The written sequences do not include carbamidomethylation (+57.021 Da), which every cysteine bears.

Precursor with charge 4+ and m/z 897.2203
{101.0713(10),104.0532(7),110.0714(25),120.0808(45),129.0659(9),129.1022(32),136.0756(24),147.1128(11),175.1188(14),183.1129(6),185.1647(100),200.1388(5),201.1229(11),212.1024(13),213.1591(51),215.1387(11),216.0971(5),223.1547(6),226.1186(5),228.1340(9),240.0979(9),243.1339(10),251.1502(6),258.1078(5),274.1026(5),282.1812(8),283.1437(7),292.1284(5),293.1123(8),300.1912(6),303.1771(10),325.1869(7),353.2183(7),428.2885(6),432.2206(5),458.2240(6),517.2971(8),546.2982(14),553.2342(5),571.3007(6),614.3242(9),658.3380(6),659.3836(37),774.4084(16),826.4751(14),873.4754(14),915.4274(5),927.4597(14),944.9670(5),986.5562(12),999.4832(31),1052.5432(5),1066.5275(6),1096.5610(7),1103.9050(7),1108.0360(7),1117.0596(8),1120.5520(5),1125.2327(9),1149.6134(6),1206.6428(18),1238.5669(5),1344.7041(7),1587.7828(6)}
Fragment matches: {"175.1188": "y1", "546.2982": "y6", "659.3836": "y7", "774.4084": "y8", "873.4754": "y9", "986.5562": "y10", "1149.6134": "y11", "1206.6428": "y12", "1587.7828": "y15", "1066.5275": "y21++", "1117.0596": "y22++", "1125.2327": "y33+++", "213.1591": "b2", "300.1912": "b3", "826.4751": "b8", "1108.0360": "y22-H2O++", "282.1812": "b3-H2O", "353.2183": "b4-H2O", "185.1647": "a2", "183.1129": "internal-LS-H2O", "201.1229": "internal-LS", "215.1387": "internal-LT", "216.0971": "internal-GGT", "243.1339": "internal-LE", "258.1078": "internal-ADA", "274.1026": "internal-SAD", "104.0532": "immonium M", "110.0714": "immonium H", "136.0756": "immonium Y"}
Sequences that fit:
1) VLSADALRPGM[+15.9949]LLTGTVSSLEDHGYLVDIGVGGTR: 0.90
PTMs: oxidation on M11
Formula: C155H257N43O52S
Monoisotopic mass: 3584.8508 Da
Mass error: +0.3 ppm
Matched intensity: 58%
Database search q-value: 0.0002
Taxon: Mus musculus

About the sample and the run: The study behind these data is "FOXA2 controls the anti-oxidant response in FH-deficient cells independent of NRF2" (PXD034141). The sample is from Mus musculus. The sample: strain: Fh1-/- clone 1 cell line; material: cells; genotype: Fh1 knockout; time: 48 hours culture; extract: RIME immunoprecipitation, on-bead tryptic digest. For digestion, trypsin was used. Fragmentation was carried out by HCD, with Q Exactive HF as the instrument.